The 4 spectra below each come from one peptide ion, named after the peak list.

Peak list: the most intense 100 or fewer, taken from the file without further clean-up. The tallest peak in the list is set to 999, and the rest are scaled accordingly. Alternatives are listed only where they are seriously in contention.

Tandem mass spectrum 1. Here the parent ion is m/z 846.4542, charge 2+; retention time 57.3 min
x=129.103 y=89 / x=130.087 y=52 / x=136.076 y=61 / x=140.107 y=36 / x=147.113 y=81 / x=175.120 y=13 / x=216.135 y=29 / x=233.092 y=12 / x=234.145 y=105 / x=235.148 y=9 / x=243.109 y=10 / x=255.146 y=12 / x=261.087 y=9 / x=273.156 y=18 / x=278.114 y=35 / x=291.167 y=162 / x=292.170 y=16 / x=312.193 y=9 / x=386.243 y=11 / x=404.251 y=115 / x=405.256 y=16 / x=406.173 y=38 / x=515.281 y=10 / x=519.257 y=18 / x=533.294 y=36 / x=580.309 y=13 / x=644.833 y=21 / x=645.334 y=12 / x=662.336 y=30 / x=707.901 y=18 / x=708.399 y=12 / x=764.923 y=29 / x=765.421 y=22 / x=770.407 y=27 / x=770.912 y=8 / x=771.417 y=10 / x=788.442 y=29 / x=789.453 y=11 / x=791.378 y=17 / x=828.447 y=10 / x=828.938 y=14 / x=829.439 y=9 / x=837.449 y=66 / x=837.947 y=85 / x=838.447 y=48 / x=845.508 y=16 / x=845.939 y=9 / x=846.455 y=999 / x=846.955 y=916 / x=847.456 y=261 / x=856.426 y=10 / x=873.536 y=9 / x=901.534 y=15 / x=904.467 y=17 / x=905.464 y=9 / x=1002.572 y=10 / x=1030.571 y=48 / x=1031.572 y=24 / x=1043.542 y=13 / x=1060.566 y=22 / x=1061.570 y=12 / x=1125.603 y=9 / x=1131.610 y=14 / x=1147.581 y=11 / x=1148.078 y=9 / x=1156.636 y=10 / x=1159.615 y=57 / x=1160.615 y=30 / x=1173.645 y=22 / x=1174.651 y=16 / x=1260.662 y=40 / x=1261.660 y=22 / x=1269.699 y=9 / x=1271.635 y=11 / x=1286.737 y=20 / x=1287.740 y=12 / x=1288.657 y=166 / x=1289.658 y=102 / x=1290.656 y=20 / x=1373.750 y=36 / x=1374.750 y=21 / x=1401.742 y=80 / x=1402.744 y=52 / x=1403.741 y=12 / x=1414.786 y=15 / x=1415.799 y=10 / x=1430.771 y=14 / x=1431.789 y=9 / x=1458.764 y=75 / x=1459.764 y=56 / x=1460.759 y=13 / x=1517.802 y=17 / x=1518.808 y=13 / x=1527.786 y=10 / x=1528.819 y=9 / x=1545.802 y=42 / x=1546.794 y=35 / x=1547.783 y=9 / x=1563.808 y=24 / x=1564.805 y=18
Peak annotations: 147.113 -> y_1 +K, 234.145 -> y_2 +S, 291.167 -> y_3 +G, 404.251 -> y_4 +L, 533.294 -> y_5 +E, 662.336 -> y_6 +E, 791.378 -> y_7 +E, 904.467 -> y_8 +I, 1060.566 -> y_9 +R, 1173.645 -> y_10 +L, 1286.737 -> y_11 +L, 1414.786 -> y_12 +Q, 707.901 -> y_12++, 764.923 -> y_13++ +N, 278.114 -> b_2 +YN, 406.173 -> b_3 +Q, 519.257 -> b_4 +L, 788.442 -> b_6 +LR, 901.534 -> b_7 +I, 1030.571 -> b_8 +E, 1159.615 -> b_9 +E, 580.309 -> b_9++, 1288.657 -> b_10 +E, 644.833 -> b_10++, 1401.742 -> b_11 +L, 1458.764 -> b_12 +G, 1545.802 -> b_13 +S, 129.103 -> y_1-H2O, 130.087 -> y_1-NH3, 216.135 -> y_2-H2O, 273.156 -> y_3-H2O, 386.243 -> y_4-H2O, 515.281 -> y_5-H2O, 1043.542 -> y_9-NH3, 1269.699 -> y_11-NH3, 261.087 -> b_2-NH3, 1271.635 -> b_10-NH3, 1527.786 -> b_13-H2O, 873.536 -> a_7, 1002.572 -> a_8, 1260.662 -> a_10, 1373.750 -> a_11, 1430.771 -> a_12, 1517.802 -> a_13, 837.449 -> parent-H2O++, 837.947 -> parent-NH3++, 846.455 -> parent++, 243.109 -> int(NQ), 136.076 -> immonium Y, 235.148 -> y_2 isotope, 292.170 -> y_3 isotope, 405.256 -> y_4 isotope, 645.334 -> b_10++ isotope, 708.399 -> y_12++ isotope, 765.421 -> y_13++ isotope, 789.453 -> b_6 isotope, 838.447 -> parent-NH3++ isotope, 846.955 -> parent++ isotope, 847.456 -> parent++ 2nd isotope, 905.464 -> y_8 isotope, 1031.572 -> b_8 isotope, 1061.570 -> y_9 isotope, 1160.615 -> b_9 isotope, 1174.651 -> y_10 isotope, 1261.660 -> a_10 isotope, 1287.740 -> y_11 isotope, 1289.658 -> b_10 isotope, 1290.656 -> b_10 2nd isotope, 1374.750 -> a_11 isotope, 1402.744 -> b_11 isotope, 1403.741 -> b_11 2nd isotope, 1415.799 -> y_12 isotope, 1459.764 -> b_12 isotope, 1460.759 -> b_12 2nd isotope, 1518.808 -> a_13 isotope, 1546.794 -> b_13 isotope
ID: YNQLLRIEEELGSK (prob. 0.99)

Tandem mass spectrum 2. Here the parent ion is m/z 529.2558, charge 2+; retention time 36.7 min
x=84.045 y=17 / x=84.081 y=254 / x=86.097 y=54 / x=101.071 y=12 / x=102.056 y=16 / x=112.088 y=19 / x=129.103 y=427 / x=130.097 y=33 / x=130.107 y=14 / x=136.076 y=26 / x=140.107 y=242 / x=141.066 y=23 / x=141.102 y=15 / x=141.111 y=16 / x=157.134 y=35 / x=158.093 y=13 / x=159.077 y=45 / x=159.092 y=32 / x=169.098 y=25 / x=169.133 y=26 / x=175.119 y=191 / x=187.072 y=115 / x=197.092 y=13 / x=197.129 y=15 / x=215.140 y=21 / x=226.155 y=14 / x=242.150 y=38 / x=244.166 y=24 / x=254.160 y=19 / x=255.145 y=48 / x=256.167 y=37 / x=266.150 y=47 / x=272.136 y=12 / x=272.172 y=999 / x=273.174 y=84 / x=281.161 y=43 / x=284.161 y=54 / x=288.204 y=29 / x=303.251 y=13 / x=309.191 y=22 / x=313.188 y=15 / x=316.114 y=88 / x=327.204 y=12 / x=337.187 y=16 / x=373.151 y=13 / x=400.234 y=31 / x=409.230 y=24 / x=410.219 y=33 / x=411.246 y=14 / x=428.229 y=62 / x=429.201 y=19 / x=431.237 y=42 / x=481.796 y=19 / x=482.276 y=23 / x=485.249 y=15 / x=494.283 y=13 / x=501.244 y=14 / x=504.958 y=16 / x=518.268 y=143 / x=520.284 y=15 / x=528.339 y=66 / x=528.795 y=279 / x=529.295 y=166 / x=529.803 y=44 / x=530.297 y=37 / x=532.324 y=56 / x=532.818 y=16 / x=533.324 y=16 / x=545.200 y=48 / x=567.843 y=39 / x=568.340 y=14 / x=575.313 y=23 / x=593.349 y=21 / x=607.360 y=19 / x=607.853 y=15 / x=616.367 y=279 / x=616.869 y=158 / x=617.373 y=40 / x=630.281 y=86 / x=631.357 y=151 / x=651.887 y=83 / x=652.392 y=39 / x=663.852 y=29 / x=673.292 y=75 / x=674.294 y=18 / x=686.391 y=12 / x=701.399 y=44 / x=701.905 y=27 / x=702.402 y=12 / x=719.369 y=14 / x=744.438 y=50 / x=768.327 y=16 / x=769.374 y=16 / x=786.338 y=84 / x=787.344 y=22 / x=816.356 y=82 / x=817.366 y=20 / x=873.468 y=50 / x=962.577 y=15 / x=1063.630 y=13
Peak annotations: 175.119 -> y_1 +R, 272.172 -> y_2 +P, 630.281 -> y_6, 816.356 -> y_7 +W, 242.150 -> b_2 +(ac)-AK, 428.229 -> b_3 +W, 485.249 -> b_4 +G, 786.338 -> b_7 +EGD, 158.093 -> y_1-NH3, 254.160 -> y_2-H2O, 255.145 -> y_2-NH3, 410.219 -> b_3-H2O, 768.327 -> b_7-H2O, 400.234 -> a_3, 373.151 -> int(WGE), 501.244 -> int(KWGE), 84.045 -> immonium E-H2O, 84.081 -> immonium K-NH3, 102.056 -> immonium E, 112.088 -> immonium R-NH3, 159.092 -> immonium W, 273.174 -> y_2 isotope, 787.344 -> b_7 isotope, 817.366 -> y_7 isotope
ID: (ac)-AKWGEGDPR (prob. 0.99)

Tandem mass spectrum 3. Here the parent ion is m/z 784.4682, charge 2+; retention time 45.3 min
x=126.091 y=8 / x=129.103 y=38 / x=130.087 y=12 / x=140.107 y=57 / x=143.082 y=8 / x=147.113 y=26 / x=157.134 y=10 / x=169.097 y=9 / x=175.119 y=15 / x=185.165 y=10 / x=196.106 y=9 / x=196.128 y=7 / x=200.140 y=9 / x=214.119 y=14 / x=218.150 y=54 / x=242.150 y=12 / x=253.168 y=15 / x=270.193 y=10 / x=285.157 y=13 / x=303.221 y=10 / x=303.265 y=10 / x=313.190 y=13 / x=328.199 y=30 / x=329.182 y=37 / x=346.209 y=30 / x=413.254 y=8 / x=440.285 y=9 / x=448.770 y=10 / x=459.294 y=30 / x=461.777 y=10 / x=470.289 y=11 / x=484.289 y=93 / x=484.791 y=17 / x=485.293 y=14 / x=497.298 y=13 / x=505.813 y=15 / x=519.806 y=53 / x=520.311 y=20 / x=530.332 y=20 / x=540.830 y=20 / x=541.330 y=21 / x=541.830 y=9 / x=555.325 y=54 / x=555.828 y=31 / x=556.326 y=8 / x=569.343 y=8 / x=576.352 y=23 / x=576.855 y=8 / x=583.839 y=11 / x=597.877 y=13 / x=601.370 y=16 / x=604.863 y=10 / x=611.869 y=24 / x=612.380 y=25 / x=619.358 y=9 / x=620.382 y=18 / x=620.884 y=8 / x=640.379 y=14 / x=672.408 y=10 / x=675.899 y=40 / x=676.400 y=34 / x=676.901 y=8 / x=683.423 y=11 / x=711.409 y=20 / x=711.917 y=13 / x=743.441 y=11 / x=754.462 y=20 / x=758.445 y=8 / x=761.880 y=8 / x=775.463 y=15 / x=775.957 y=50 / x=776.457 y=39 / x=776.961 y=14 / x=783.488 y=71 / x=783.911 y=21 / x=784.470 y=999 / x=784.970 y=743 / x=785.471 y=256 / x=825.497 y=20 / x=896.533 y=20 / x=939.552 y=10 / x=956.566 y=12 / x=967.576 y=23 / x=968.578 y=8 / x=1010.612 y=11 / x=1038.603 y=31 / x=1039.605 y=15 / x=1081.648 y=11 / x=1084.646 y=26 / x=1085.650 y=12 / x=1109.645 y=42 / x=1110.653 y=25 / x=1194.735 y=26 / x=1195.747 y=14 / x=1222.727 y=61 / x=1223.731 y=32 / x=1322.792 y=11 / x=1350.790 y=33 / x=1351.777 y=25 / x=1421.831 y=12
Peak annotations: 147.113 -> y_1 +K, 218.150 -> y_2 +A, 346.209 -> y_3 +Q, 459.294 -> y_4 +L, 530.332 -> y_5 +A, 601.370 -> y_6 +A, 672.408 -> y_7 +A, 743.441 -> y_8 +A, 956.566 -> y_11 +AAA, 1084.646 -> y_12 +K, 270.193 -> b_2 +LR, 484.289 -> b_4 +VD, 612.380 -> b_5 +K, 683.423 -> b_6 +A, 754.462 -> b_7 +A, 825.497 -> b_8 +A, 413.254 -> b_8++, 896.533 -> b_9 +A, 448.770 -> b_9++, 967.576 -> b_10 +A, 1038.603 -> b_11 +A, 519.806 -> b_11++, 1109.645 -> b_12 +A, 555.325 -> b_12++, 1222.727 -> b_13 +L, 611.869 -> b_13++, 1350.790 -> b_14 +Q, 675.899 -> b_14++, 1421.831 -> b_15 +A, 711.409 -> b_15++, 129.103 -> y_1-H2O, 130.087 -> y_1-NH3, 200.140 -> y_2-H2O, 328.199 -> y_3-H2O, 329.182 -> y_3-NH3, 253.168 -> b_2-NH3, 1010.612 -> a_11, 1081.648 -> a_12, 1194.735 -> a_13, 1322.792 -> a_14, 775.463 -> parent-H2O++, 775.957 -> parent-NH3++, 784.470 -> parent++, 143.082 -> int(AA), 214.119 -> int(AAA), 242.150 -> int(LQ), 285.157 -> int(AAAA), 313.190 -> int(ALQ), 485.293 -> b_4 isotope, 520.311 -> b_11++ isotope, 555.828 -> b_12++ isotope, 556.326 -> b_12++ 2nd isotope, 676.400 -> b_14++ isotope, 676.901 -> b_14++ 2nd isotope, 711.917 -> b_15++ isotope, 776.457 -> parent-NH3++ isotope, 776.961 -> parent-NH3++ 2nd isotope, 784.970 -> parent++ isotope, 785.471 -> parent++ 2nd isotope, 968.578 -> b_10 isotope, 1039.605 -> b_11 isotope, 1085.650 -> y_12 isotope, 1110.653 -> b_12 isotope, 1195.747 -> a_13 isotope, 1223.731 -> b_13 isotope
ID: LRVDKAAAAAAALQAK (prob. 0.99)

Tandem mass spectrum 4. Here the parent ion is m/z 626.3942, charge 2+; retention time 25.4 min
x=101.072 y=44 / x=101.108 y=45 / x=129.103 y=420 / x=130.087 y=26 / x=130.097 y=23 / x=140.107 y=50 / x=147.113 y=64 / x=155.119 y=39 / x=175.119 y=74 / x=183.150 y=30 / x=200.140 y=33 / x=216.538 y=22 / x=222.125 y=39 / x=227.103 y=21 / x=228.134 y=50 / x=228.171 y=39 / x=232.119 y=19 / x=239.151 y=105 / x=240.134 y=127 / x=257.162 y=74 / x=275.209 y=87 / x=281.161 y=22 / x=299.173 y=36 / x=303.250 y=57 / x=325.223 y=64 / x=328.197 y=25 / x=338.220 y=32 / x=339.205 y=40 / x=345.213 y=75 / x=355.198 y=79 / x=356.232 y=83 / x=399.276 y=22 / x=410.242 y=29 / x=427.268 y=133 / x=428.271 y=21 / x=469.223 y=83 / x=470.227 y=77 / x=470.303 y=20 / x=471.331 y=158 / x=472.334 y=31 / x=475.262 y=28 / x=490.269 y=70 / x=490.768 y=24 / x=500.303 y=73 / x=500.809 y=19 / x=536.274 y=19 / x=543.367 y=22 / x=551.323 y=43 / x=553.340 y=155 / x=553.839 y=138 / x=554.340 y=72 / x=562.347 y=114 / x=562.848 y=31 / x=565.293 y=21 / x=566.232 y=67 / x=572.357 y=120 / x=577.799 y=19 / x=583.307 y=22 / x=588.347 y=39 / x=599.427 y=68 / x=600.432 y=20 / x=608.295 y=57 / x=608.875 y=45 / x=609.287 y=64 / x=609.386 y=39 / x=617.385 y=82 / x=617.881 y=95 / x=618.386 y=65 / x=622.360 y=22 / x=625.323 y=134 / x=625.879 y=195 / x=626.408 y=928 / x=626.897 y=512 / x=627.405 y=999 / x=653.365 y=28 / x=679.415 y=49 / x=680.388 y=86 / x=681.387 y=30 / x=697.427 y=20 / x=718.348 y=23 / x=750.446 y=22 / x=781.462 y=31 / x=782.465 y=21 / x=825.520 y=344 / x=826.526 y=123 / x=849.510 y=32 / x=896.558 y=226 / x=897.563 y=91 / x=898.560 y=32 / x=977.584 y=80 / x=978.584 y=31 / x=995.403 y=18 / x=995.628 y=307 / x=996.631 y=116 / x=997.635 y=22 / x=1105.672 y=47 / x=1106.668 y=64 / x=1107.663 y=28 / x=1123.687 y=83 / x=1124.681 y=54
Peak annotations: 147.113 -> y_1 +K, 275.209 -> y_2 +K, 471.331 -> y_4 +PV, 599.427 -> y_5 +K, 825.520 -> y_7 +PE, 896.558 -> y_8 +A, 995.628 -> y_9 +V, 1123.687 -> y_10 +Q, 562.347 -> y_10++, 257.162 -> b_2 +KQ, 356.232 -> b_3 +V, 427.268 -> b_4 +A, 653.365 -> b_6 +PE, 781.462 -> b_7 +K, 977.584 -> b_9 +PV, 1105.672 -> b_10 +K, 553.340 -> b_10++, 129.103 -> y_1-H2O, 130.087 -> y_1-NH3, 1106.668 -> y_10-NH3, 239.151 -> b_2-H2O, 240.134 -> b_2-NH3, 338.220 -> b_3-H2O, 339.205 -> b_3-NH3, 410.242 -> b_4-NH3, 101.108 -> a_1, 399.276 -> a_4, 617.385 -> parent-H2O++, 617.881 -> parent-NH3++, 200.140 -> int(QV-CO), 227.103 -> int(PE), 228.134 -> int(QV), 228.171 -> int(VK), 299.173 -> int(QVA), 325.223 -> int(KPV), 355.198 -> int(PEK), 551.323 -> int(PEKPV), 679.415 -> int(PEKPVK), 101.072 -> immonium Q, 428.271 -> b_4 isotope, 472.334 -> y_4 isotope, 553.839 -> b_10++ isotope, 554.340 -> b_10++ 2nd isotope, 562.848 -> y_10++ isotope, 600.432 -> y_5 isotope, 618.386 -> parent-NH3++ isotope, 782.465 -> b_7 isotope, 826.526 -> y_7 isotope, 897.563 -> y_8 isotope, 898.560 -> y_8 2nd isotope, 978.584 -> b_9 isotope, 996.631 -> y_9 isotope, 997.635 -> y_9 2nd isotope, 1107.663 -> y_10-NH3 isotope, 1124.681 -> y_10 isotope
ID: KQVAPEKPVKK (prob. 0.99)

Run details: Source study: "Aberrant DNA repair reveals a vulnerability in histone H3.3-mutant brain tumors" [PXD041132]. Organism: Homo sapiens. Protein digestion was performed with trypsin. The fragmentation method was HCD, and the measurements were made on Q Exactive HF.